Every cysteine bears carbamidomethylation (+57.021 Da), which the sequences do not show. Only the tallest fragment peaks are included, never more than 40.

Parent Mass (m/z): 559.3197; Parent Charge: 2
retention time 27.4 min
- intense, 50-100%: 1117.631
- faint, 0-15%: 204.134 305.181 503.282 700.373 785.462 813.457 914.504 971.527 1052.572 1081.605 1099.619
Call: SLRQGGTLTGK
Estimated confidence: 90%
Modified residues: none
Theoretical neutral mass: 1116.6251 Da
Precursor error: -0.2 ppm
Backbone bonds with an ion: 4 of 10
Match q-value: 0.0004
Organism: Homo sapiens
Precursor neutral mass: 1116.625 Da
Ions assigned:
204.134	y2
305.181	y3
700.373	b7
785.462	a8
813.457	b8
914.504	b9
971.527	b10
1117.631	parent

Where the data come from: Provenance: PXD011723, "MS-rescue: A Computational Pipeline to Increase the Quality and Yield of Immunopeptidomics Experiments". organism=Homo sapiens. Experimental condition: strain: Jurkat; material: cells; health: T-cell acute lymphoblastic leukemia; treatment: lysis with sodium deoxycholate; dose: 0.25% (w/v); extract: HLA class I immunoprecipitation (W6/32); fraction: pooled even fractions. Was there a digestion step? No, the peptides were measured without protease treatment. The spectra were recorded on Orbitrap Fusion Lumos.